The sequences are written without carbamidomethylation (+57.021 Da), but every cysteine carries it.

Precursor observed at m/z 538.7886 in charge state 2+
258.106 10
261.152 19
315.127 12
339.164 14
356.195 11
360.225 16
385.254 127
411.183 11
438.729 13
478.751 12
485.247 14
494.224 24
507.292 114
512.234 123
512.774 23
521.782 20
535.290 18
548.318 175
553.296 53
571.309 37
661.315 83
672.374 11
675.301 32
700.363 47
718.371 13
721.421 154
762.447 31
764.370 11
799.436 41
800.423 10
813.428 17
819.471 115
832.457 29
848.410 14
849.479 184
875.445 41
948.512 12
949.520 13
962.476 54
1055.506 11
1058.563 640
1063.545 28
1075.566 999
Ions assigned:
258.106 b2
315.127 b3
385.254 y3
512.234 b4-NH3
548.318 y4
675.301 b5-NH3
762.447 y5
819.471 y6
948.512 y7
949.520 y7 iso1
Best match: QEGK(hib)YPIR, fairly high, 90%
Molecular formula: C48H77N13O15
Monoisotopic mass: 1075.5662 Da
Bonds covered: 5 of 7
Protein: Sterol 26-hydroxylase, mitochondrial (Cyp27a1, Q9DBG1)
Species: Mus musculus
Neutral mass: 1075.563 Da

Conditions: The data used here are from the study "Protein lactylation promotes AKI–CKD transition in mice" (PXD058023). The sample was taken from Mus musculus. Experimental condition: material: kidney. The proteins were cleaved with trypsin. MS used: timsTOF Pro. Note that fragments of known charge are reported as if singly charged.